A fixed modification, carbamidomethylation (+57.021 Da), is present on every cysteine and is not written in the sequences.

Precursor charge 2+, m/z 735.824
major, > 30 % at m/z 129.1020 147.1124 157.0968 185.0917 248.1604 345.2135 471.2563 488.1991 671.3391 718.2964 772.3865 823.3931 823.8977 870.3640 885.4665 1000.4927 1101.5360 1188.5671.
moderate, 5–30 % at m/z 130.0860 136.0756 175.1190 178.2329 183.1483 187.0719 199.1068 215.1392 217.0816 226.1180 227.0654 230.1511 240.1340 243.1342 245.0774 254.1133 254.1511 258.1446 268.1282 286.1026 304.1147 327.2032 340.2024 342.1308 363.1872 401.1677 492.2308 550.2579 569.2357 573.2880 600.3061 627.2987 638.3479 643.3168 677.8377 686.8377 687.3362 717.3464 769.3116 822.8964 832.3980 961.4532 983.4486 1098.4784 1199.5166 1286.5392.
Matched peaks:
y1-H2O	129.1020
y1-NH3	130.0860
y1	147.1124
a2	157.0968
b2	185.0917
int. EG	187.0719
int. PT	199.1068
int. IT	215.1392
int. TD	217.0816
y2-H2O	230.1511
y2	248.1604
b3-H2O	254.1133
int. STD-H2O	286.1026
int. STD	304.1147
y3-H2O	327.2032
y3	345.2135
int. PSTD	401.1677
y5-H3PO4	471.2563
b5	488.1991
y9(2+)	492.2308
y5	569.2357
y6-H3PO4	600.3061
y13-H3PO4(2+)	643.3168
y7-H3PO4	671.3391
p-H3PO4(2+)	686.8377
p-H3PO4(2+) M+1	687.3362
y7	769.3116
y8-H3PO4	772.3865
y8	870.3640
y9-H3PO4	885.4665
y9	983.4486
y10-H3PO4	1000.4927
y10	1098.4784
y11-H3PO4	1101.5360
y12-H3PO4	1188.5671
y11	1199.5166
y12	1286.5392
Candidate: SPSTDITAEGS(+79.97)PTK (almost certain)
Formula: C57H96N15O28P
Calculated mass: 1469.6287 Da
Bonds covered: 10 of 13
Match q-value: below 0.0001
Organism: Mus musculus

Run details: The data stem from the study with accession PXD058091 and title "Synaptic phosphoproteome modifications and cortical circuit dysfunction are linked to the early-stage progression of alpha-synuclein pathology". Sample organism: Mus musculus. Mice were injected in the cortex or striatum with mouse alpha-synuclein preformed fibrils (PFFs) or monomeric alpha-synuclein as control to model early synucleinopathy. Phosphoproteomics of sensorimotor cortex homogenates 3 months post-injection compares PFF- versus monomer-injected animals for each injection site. Recorded for this sample: strain: C57; material: sensorimotor cortex homogenate; treatment: alpha-synuclein preformed fibrils; time: 3 months post-injection; extract: phosphopeptide enrichment (PolyMAC). Digestion of the proteins employed trypsin. The measurements used Orbitrap Fusion Lumos as the mass spectrometer and HCD for fragmentation.